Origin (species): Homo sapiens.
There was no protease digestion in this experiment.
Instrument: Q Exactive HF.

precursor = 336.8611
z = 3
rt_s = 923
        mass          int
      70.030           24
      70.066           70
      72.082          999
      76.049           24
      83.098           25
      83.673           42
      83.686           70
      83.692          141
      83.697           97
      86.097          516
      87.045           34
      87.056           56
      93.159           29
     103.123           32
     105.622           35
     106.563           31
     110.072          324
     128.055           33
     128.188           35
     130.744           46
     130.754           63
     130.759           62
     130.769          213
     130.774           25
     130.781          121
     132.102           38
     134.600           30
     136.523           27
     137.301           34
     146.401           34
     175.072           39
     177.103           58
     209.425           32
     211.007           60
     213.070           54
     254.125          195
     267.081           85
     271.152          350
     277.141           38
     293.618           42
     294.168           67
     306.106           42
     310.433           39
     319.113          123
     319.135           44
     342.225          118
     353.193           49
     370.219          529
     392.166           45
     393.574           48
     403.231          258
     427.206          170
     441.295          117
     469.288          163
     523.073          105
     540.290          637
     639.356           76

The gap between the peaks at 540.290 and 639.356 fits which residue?
The distance between the peaks is 99.066, which fits the residue mass of valine (V), 99.068.

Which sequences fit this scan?
NRVVHRDL
How sure: almost certain, 99%

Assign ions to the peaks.
72.082 is V immonium, 86.097 is L/I immonium, 87.056 is a1, 110.072 is H immonium, 132.102 is y1, 177.103 is b3-NH3++, 254.125 is b2-NH3, 271.152 is b2, 294.168 is int(HR), 342.225 is a3, 353.193 is b3-NH3, 370.219 is b3, 403.231 is y3, 441.295 is a4, 469.288 is b4, 540.290 is y4, 639.356 is y5

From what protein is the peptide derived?
NUAK family SNF1-like kinase 2 (NUAK2, Q9H093), residues 169 to 176.

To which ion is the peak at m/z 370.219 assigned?
Ion: b3. m/z: 370.219. Corresponds to the first 3 residues (NRV), charge 1+.